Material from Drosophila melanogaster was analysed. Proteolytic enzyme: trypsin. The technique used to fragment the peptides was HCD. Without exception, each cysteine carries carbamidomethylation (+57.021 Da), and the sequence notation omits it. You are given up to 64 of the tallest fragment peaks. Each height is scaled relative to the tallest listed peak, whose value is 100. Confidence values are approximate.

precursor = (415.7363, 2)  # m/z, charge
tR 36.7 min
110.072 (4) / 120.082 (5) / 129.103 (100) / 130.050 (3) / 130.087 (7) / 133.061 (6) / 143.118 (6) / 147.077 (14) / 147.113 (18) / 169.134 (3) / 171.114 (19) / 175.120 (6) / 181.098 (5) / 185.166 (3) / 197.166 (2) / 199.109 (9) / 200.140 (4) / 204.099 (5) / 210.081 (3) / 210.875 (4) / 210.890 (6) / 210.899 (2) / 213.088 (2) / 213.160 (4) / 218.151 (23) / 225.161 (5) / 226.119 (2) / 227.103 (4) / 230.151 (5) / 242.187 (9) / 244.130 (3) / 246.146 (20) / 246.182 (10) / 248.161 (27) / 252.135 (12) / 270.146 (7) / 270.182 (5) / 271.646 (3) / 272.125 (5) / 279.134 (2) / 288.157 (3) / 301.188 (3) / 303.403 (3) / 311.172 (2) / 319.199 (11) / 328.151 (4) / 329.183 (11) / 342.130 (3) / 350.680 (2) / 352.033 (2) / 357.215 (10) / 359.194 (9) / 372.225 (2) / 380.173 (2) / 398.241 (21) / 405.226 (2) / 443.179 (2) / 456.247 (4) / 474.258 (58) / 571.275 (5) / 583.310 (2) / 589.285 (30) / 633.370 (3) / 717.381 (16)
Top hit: IKDEPTK
ID confidence: very likely, 85%
Next best: IKDPETK [long shot, 15%]
These differ by one swap of neighbours.
PTMs: none
Elemental formula: C36H63N9O13
Monoisotopic mass: 829.4545 Da
Precursor error: +4.2 ppm
Share of listed intensity explained: 53%
Cleavages seen: 5 of 6
Protein's organism: Drosophila melanogaster
Precursor neutral mass: 829.458 Da
Residues whose order the peaks leave open: E4-P5
Marked peaks (first sequence): 129.103 y1-H2O, 474.258 y4, 589.285 y5, 248.161 y2, 147.113 y1, 717.381 y6, 357.215 b3, 242.187 b2, 359.194 y6²⁺, 130.087 y1-NH3, 225.161 b2-NH3, 571.275 y5-H2O, 230.151 y2-H2O, 456.247 y4-H2O, 328.151 int(EPT), 342.130 int(DEP), 350.680 y6-NH3²⁺, 443.179 int(DEPT), 583.310 b5